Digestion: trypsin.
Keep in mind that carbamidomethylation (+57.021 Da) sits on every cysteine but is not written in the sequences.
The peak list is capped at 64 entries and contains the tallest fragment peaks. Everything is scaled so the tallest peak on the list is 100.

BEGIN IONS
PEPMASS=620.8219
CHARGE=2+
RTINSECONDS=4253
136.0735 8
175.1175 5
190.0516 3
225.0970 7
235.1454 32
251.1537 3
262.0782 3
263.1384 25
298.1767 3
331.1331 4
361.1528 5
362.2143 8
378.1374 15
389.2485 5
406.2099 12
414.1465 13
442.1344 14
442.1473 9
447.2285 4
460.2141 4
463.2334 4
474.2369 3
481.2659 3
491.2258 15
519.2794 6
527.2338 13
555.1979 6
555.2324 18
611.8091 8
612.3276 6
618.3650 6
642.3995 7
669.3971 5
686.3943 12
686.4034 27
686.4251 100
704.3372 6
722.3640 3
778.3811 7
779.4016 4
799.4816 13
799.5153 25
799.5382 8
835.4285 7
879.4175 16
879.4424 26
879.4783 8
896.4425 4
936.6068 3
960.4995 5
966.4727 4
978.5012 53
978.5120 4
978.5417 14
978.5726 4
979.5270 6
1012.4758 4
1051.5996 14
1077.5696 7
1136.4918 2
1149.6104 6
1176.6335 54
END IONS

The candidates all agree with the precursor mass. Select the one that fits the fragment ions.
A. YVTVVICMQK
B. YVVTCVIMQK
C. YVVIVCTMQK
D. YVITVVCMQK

Selected: B, YVVTCVIMQK. A count of matched b and y ions gives 7 for A, 11 for B, 8 for C and 6 for D.

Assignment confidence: 90%
Peak annotations:
y3: 406.2099
y5: 618.3650
y6: 778.3811
y7: 879.4424
y8: 978.5120
y9: 1077.5696
b2: 263.1384
b3: 362.2143
b6: 722.3640
b7: 835.4285
b8: 966.4727
y8-H2O: 960.4995
b6-H2O: 704.3372
a2: 235.1454
precursor-H2O++: 611.8091
int VTC: 361.1528
int TCVI: 474.2369
immonium Y: 136.0735